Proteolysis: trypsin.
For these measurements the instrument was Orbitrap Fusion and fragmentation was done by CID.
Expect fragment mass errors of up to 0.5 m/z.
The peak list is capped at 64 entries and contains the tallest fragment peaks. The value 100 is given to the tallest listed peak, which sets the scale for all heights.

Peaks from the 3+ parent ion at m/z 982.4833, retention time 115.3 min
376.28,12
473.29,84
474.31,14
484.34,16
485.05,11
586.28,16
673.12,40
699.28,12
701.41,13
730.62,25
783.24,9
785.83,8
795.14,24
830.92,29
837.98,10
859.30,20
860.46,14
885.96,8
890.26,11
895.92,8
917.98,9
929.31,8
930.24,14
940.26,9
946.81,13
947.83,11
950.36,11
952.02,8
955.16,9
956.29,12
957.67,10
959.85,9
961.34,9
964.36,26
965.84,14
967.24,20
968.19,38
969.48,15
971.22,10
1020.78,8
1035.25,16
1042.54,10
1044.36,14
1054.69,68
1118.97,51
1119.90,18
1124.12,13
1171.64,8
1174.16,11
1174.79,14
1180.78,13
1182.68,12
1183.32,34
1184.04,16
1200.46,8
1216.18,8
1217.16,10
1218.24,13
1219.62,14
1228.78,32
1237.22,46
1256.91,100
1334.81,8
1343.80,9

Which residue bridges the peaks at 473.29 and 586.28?
Delta = 112.99; match: leucine or isoleucine (L/I) (residue mass 113.08).

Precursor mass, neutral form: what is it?
Evaluating 3 × (m/z − 1.00728) gives 2944.428 Da.

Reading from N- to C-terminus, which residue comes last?
It is lysine (K).

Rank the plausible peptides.
YNGVFQEC[Carbamidomethyl]C[Carbamidomethyl]QAEDK[TMT6plex]GAC[Carbamidomethyl]LLPK[TMT6plex] (prob. 99%)

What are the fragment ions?
376.28 y1, 473.29 y2, 474.31 y2 isotope, 586.28 y3, 673.12 y8++, 699.28 y4, 785.83 y10-H2O++, 795.14 y10++, 859.30 y5, 890.26 y19+++, 930.24 y6, 969.48 y7-H2O, 1044.36 b16++, 1054.69 y14++, 1118.97 y15++, 1124.12 b17++, 1180.78 b18++, 1183.32 y16++, 1237.22 b19++, 1256.91 y17++, 1334.81 y19++

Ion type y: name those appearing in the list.
y1, y2, y3, y4, y5, y6, y8, y10, y14, y15, y16, y17 and y19.

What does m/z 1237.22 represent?
m/z 1237.22 is identified as b19++, representing the first 19 residues (YNGVFQECCQAEDKGACLL), charge 2+.